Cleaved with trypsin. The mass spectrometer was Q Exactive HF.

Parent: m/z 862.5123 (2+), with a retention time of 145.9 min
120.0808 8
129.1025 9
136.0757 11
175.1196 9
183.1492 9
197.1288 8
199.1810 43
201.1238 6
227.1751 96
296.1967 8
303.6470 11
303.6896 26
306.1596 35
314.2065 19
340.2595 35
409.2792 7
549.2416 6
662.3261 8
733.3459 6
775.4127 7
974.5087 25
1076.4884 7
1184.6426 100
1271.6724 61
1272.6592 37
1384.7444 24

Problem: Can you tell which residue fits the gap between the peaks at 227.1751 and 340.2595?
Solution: Peak-to-peak difference 113.0844; matches leucine or isoleucine (L/I), residue mass 113.0841.

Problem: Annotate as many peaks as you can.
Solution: 175.1196 [y1]; 199.1810 [a2]; 201.1238 [internal LS]; 227.1751 [b2]; 296.1967 [internal LLS-H2O]; 306.1596 [y2]; 314.2065 [internal LLS]; 340.2595 [b3]; 549.2416 [y4]; 662.3261 [y5]; 775.4127 [y6]; 974.5087 [y8]; 1184.6426 [y10]; 1271.6724 [y11]; 1384.7444 [y12]

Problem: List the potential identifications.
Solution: LLLLSPIAQIIQDMR, confident, 99%